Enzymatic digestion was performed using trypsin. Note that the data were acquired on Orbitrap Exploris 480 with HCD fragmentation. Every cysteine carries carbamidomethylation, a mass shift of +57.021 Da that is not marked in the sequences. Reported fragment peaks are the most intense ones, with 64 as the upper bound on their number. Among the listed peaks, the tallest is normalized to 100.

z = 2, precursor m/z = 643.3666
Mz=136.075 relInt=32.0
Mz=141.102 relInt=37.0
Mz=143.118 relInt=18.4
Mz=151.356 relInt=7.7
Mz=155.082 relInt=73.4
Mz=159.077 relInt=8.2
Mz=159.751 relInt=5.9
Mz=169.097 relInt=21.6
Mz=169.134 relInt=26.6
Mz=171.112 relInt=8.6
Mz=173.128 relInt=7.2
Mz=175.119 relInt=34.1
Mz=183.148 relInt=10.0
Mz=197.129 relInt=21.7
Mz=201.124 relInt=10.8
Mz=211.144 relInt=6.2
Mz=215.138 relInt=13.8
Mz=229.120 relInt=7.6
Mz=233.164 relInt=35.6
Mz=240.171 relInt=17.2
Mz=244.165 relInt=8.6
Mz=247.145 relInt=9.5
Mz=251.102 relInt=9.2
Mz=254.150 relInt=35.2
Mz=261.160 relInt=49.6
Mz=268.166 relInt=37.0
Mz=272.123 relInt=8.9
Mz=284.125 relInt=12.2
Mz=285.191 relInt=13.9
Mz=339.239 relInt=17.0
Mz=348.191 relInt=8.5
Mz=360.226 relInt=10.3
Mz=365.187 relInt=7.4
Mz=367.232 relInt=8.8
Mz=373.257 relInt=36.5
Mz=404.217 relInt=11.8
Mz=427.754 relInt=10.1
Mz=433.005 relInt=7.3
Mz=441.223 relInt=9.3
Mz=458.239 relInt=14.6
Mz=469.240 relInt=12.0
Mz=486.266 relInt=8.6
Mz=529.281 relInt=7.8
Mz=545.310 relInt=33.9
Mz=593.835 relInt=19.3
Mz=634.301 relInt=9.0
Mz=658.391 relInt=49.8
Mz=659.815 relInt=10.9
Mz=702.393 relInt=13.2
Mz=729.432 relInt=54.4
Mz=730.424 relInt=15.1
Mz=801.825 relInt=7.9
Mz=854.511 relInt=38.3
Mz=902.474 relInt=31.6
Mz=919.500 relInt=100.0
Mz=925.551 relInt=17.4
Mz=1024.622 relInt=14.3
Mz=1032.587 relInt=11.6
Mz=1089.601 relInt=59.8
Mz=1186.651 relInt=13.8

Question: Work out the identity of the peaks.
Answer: 919.500 y8 | 155.082 internal-PG | 1089.601 y10 | 729.432 y7 | 658.391 y6 | 268.166 internal-PGI | 373.257 y3 | 254.150 b3 | 175.119 y1 | 545.310 y5 | 902.474 y8-NH3 | 169.134 a2 | 197.129 b2 | 593.835 y11 2+ | 143.118 internal-GI-CO | 339.239 a4 | 458.239 internal-PGIW[Trp->Kynurenin] | 1186.651 y11 | 1032.587 y9 | 272.123 internal-GDV | 367.232 b4 | 171.112 internal-GI | 529.281 internal-PGIW[Trp->Kynurenin]A

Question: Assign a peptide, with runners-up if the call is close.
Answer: {"VPGIW[Trp->Kynurenin]AIGDVVR": "90%"}

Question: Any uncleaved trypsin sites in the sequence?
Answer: Zero missed sites.

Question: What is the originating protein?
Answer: Dihydrolipoyl dehydrogenase (odhL, Q1LLP9), residues 313 to 324.

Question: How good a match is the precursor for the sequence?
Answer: The error is -0.3 ppm, given a calculated m/z of 643.3668.

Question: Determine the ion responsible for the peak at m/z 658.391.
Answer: m/z 658.391 is identified as y6, representing the last 6 residues (IGDVVR), charge 1+.